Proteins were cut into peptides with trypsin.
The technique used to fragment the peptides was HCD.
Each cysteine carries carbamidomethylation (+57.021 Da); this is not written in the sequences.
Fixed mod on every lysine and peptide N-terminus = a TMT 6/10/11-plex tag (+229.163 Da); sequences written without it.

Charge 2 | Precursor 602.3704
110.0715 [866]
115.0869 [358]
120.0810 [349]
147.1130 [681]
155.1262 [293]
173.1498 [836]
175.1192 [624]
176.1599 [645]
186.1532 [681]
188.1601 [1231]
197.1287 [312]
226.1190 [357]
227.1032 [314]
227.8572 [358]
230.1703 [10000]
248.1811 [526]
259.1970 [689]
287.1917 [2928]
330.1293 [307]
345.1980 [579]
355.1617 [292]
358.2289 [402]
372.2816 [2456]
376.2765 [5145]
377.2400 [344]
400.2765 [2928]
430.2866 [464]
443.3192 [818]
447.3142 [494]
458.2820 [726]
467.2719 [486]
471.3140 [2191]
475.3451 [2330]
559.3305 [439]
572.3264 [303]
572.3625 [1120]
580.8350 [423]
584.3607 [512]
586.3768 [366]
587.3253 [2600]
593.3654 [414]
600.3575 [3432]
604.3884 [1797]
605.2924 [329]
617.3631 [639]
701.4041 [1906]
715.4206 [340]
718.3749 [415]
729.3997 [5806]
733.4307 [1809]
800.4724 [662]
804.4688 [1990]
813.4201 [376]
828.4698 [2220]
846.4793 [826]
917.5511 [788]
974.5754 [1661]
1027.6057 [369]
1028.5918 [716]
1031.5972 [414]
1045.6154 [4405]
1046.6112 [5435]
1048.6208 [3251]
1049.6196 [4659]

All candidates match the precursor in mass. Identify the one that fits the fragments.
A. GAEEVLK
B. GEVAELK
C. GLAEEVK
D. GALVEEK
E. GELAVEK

Option C. Number of matched b and y ions: 5 for A, 4 for B, 12 for C, 7 for D and 6 for E.

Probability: 0.99
Peak labels: {"tag ion": 230.17, "a1": 259.20, "b1": 287.19, "internal AEE": 330.13, "a2": 372.28, "y1": 376.28, "b2": 400.28, "a3": 443.32, "b3": 471.31, "y2": 475.35, "a4": 572.36, "y3-H2O": 586.38, "precursor-H2O^2": 593.37, "b4": 600.36, "y3": 604.39, "a5": 701.40, "y4-H2O": 715.42, "b5": 729.40, "y4": 733.43, "a6": 800.47, "y5": 804.47, "b6": 828.47, "y6": 917.55}